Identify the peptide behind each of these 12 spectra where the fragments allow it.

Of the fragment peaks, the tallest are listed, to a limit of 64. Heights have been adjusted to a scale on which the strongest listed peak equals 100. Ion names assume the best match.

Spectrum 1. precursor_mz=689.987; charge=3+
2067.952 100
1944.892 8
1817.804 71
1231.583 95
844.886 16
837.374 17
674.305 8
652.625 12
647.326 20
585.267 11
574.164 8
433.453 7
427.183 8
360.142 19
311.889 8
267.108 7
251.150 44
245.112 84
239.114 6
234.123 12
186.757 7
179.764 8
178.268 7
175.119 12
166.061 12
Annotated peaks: y1 (175.119), int(HE-CO) (239.114), b2 (251.150), int(HE) (267.108), int(PERSD) (585.267), y5 (647.326), b7 (837.374), y14++ (844.886), y10 (1231.583), y15 (1817.804), precursor (2067.952)
Candidate sequences:
1. IHENIDDPERSDHFSTR [90%]
Modified residues: none; Intensity explained: 66%

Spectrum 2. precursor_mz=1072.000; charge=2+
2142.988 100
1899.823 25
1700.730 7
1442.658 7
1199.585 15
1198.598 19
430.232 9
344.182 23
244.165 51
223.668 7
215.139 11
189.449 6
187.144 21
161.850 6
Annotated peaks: a2 (187.144), b2 (215.139), y2 (244.165), b3 (344.182), y4 (430.232), y11 (1198.598), y13 (1442.658), y15 (1700.730), b17 (1899.823), precursor (2142.988)
Candidate sequences:
1. TIEVEEDEPVKEGEEGEPK [90%]
Modified residues: none; Intensity explained: 89%

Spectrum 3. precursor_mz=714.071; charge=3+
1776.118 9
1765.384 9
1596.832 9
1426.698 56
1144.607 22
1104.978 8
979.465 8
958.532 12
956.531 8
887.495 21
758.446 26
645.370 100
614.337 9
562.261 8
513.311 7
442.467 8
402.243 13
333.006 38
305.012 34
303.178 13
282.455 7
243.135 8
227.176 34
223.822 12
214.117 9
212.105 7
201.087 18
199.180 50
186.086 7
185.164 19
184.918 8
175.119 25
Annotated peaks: y1 (175.119), a2 (199.180), int(EA) (201.087), int(VN) (214.117), b2 (227.176), int(EL) (243.135), y2 (303.178), y3 (402.243), y6 (645.370), y7 (758.446), y8 (887.495), y9 (958.532), y11 (1144.607)
Candidate sequences:
1. IIVNKTDLVGEAELGSVVQR [90%]
Modified residues: none; Intensity explained: 56%

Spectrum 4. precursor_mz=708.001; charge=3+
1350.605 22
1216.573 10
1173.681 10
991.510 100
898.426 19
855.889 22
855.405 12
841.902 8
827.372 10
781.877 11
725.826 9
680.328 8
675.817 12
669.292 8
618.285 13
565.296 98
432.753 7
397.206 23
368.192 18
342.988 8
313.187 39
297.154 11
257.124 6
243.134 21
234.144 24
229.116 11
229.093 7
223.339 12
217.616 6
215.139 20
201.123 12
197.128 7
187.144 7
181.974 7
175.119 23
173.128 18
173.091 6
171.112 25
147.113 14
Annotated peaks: y1 (147.113), b2 (171.112), int(GGN) (229.093), y2 (234.144), y3 (397.206), y5 (565.296), y11++ (618.285), y6 (680.328), y14++ (781.877), y15++ (855.405), y8 (898.426), y12 (1350.605)
Candidate sequences:
1. LGGNAM[+15.9949]LVDAEHAFDPAYSK [99%]
Modified residues: oxidation on M6; Intensity explained: 39%

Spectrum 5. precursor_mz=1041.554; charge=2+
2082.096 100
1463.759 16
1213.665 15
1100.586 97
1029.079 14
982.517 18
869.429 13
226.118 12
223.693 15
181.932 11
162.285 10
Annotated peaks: b7 (869.429), b8 (982.517), y10 (1100.586), y11 (1213.665), y13 (1463.759), precursor (2082.096)
Candidate sequences:
1. KFETLSYLPDLTDVELAK [60%]

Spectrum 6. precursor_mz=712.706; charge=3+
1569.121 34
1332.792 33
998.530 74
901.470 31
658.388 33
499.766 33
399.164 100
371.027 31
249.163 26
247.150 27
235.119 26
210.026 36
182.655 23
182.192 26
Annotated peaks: a2 (249.163), y9++ (499.766), y6 (658.388), y8 (901.470), y9 (998.530)
Candidate sequences:
1. IYDELPLFFPNEDALAIR [60%]

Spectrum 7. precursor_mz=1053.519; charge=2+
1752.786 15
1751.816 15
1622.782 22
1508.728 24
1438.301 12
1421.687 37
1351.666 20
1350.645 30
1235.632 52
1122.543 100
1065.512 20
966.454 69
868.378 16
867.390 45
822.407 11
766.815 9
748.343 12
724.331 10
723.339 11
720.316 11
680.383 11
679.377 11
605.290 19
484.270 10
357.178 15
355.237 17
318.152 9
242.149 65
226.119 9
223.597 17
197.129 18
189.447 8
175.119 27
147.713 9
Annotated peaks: y1 (175.119), b3 (242.149), b4 (355.237), int(LEN) (357.178), b5 (484.270), y5 (605.290), y6 (720.316), y7 (867.390), y8 (966.454), y9 (1065.512), y10 (1122.543), y11 (1235.632), y12 (1350.645), y13 (1421.687), y14 (1508.728), y15 (1622.782), y16 (1751.816)
Candidate sequences:
1. AAVLENSADLGVVFDTDVDR [99%]
Modified residues: none; Intensity explained: 73%

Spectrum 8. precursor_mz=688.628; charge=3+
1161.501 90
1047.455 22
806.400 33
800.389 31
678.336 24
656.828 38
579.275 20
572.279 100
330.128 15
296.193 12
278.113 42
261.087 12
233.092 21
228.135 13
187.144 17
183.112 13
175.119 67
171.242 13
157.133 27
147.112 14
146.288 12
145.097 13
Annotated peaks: y1 (175.119), int(IN) (228.135), b2-NH3 (261.087), b2 (278.113), y4 (572.279), y6 (800.389), y8 (1047.455), y9 (1161.501)
Candidate sequences:
1. YNC[+57.0215]TNHINSC[+57.0215]IDSYFR [90%]
Modified residues: carbamidomethylation on C3 and carbamidomethylation on C10; Intensity explained: 58%

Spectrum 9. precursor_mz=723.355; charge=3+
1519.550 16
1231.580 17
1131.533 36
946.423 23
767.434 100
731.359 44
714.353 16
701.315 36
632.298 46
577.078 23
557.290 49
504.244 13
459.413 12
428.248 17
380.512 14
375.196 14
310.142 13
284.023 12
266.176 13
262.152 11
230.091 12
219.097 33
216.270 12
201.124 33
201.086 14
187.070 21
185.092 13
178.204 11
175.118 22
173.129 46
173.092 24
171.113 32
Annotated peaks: a2 (173.092), b2 (201.086), y2 (219.097), b4 (428.248), b5 (557.290), y12++ (701.315), b7 (767.434), y8 (946.423)
Candidate sequences:
1. AEKVEPLPTEQLNEHSFAE [90%]
Modified residues: none; Intensity explained: 37%

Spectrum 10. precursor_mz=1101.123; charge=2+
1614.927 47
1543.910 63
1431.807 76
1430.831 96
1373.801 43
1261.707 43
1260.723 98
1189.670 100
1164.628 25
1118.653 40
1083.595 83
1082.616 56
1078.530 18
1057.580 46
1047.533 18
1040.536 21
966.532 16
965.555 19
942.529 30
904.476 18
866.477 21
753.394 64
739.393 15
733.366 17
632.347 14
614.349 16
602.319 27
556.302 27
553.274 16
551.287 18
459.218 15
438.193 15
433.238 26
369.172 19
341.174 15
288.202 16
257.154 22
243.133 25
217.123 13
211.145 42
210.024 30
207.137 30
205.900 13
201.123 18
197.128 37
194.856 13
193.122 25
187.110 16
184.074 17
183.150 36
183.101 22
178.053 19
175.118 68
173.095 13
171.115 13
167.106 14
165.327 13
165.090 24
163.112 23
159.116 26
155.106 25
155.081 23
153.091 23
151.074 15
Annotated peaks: y5 (433.238), b12 (1083.595), y12 (1118.653), y13 (1189.670), y14 (1260.723), y15 (1373.801), y16 (1430.831), y17 (1543.910), y18 (1614.927)
Candidate sequences:
1. ADVSTIALGIAASTASIILGAGTK [90%]
Modified residues: none; Intensity explained: 30%

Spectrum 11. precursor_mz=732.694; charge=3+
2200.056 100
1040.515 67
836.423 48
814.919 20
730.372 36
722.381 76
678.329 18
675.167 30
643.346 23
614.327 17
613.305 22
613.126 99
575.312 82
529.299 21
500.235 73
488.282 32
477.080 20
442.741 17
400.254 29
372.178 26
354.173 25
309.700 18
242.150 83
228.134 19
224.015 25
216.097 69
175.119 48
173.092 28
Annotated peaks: int(SAG) (216.097), b4 (400.254), y6 (488.282), b5 (529.299), y7 (575.312), b6 (643.346), y8 (722.381), b7 (730.372), y9 (836.423), y11 (1040.515)
Candidate sequences:
1. TGKLENSPGGSQGFNFSAGAAAK [90%]
Modified residues: none; Intensity explained: 41%

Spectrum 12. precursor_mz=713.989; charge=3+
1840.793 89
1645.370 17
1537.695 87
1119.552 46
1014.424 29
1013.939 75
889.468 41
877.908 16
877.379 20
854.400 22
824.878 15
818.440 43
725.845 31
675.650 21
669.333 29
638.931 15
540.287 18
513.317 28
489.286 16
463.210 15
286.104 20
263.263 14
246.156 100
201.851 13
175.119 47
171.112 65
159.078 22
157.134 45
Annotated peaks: b2 (171.112), y1 (175.119), y2 (246.156), y4 (489.286), y13++ (725.845), y7 (818.440), y15-H2O++ (824.878), y16++ (877.379), y8 (889.468), y19++ (1013.939), y10 (1119.552), y14 (1537.695), y17 (1840.793)
Candidate sequences:
1. IGESSESSDETEATDLKDAR [99%]
Modified residues: none; Intensity explained: 68%

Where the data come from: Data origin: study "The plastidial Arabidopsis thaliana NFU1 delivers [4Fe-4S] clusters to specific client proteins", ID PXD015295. Sample origin: Arabidopsis thaliana. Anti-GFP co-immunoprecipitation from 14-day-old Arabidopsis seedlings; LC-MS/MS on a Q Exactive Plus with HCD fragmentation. Experimental condition: material: seedlings; time: 14 days; extract: anti-GFP co-immunoprecipitate. The enzyme used for digestion was trypsin. These are deconvoluted peaks, so an ion of higher charge, the precursor included, can appear at its 1+ m/z.